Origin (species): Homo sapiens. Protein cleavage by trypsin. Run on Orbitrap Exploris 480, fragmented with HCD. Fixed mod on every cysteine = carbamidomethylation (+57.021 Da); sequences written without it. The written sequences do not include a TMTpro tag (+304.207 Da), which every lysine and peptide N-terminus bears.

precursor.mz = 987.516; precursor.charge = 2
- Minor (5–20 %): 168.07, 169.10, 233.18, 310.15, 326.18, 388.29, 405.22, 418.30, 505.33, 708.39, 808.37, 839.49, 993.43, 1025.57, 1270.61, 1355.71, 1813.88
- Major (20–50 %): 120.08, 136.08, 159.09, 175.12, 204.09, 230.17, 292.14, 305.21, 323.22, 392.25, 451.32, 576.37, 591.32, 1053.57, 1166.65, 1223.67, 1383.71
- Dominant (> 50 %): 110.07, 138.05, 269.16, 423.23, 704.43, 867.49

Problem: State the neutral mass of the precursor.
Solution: Evaluating 2 × (m/z − 1.00728) gives 1973.017 Da.

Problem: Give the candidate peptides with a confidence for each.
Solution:
#1 SIAQYWLGCPAPGHL | 99%

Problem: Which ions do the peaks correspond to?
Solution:
  423.23 y4
  867.49 b5
  110.07 imm. H
  269.16 y2
  704.43 b4
  305.21 tag ion
  136.08 imm. Y
  1053.57 b6
  392.25 b1
  1166.65 b7
  159.09 imm. W
  292.14 PGH internal
  591.32 y6
  576.37 b3
  1223.67 b8
  1383.71 b9
  505.33 b2
  808.37 y8
  1025.57 a6
  326.18 y3
  405.22 y4-H2O
  839.49 a5
  1355.71 a9
  169.10 PA internal
  1270.61 y11